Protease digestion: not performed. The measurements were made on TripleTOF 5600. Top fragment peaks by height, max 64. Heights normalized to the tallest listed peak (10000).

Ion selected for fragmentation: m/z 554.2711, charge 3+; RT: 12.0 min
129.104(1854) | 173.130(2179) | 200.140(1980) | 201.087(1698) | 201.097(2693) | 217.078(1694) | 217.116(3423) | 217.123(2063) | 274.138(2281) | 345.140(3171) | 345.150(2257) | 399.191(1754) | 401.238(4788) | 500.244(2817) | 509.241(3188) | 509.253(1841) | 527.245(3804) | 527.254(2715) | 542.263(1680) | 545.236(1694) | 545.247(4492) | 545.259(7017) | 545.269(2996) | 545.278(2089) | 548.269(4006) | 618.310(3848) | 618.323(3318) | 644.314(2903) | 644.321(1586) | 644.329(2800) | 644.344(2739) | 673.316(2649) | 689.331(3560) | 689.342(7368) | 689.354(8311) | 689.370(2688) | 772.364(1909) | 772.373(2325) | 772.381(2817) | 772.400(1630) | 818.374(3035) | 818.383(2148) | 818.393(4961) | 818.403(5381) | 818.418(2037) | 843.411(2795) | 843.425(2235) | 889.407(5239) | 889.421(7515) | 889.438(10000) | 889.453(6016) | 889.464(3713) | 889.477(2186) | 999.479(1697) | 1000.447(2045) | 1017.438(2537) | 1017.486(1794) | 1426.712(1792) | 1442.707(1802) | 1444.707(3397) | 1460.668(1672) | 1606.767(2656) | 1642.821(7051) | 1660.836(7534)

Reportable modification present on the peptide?
Modifications to report: none.

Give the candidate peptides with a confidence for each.
VTTDQVQAEAKESGPT (very strong, 99%)

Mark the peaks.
{"889.42": "y9", "689.34": "y7", "545.26": "b5", "818.39": "y8", "548.27": "precursor-H2O 3+", "618.31": "y6", "527.25": "b5-H2O", "217.12": "y2", "1444.71": "b14", "509.24": "y10 2+", "345.14": "internal-TDQ", "500.24": "y10-H2O 2+", "772.38": "b7", "644.33": "b6", "274.14": "y3", "843.43": "b8", "173.13": "a2", "1000.45": "y10-NH3", "772.36": "y15-H2O 2+", "1442.71": "y14-H2O", "1017.49": "y10", "1426.71": "b14-H2O", "399.19": "b4-H2O", "999.48": "y10-H2O", "1460.67": "y14"}

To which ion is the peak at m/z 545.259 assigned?
It is b5 at m/z 545.259: the first 5 residues (VTTDQ), charge 1+.

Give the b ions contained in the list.
b5, b6, b7, b8 and b14.